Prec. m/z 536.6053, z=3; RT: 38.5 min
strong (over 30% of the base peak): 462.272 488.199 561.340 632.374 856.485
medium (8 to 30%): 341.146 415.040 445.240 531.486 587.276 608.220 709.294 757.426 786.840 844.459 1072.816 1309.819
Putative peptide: TQEEVIEM[Oxidation]AVSSIR
Conf.: 90%
Mods: oxidation on M8
Calculated mass: 1606.7872 Da
Backbone bonds with an ion: 5 of 13
Neutral mass: 1606.794 Da
Ions assigned: 341.146 [b3-H2O]; 445.240 [y4-NH3]; 462.272 [y4]; 488.199 [b4]; 561.340 [y5]; 587.276 [b5]; 632.374 [y6]; 844.459 [y8-CH4SO]

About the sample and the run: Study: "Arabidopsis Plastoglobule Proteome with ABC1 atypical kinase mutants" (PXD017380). This one is from Arabidopsis thaliana. Conditions of this sample: strain: Col-0; time: 2.5 weeks growth; medium: soil, 16 hour photoperiod. Proteins were subjected to digestion with trypsin. MS instrument: Q Exactive.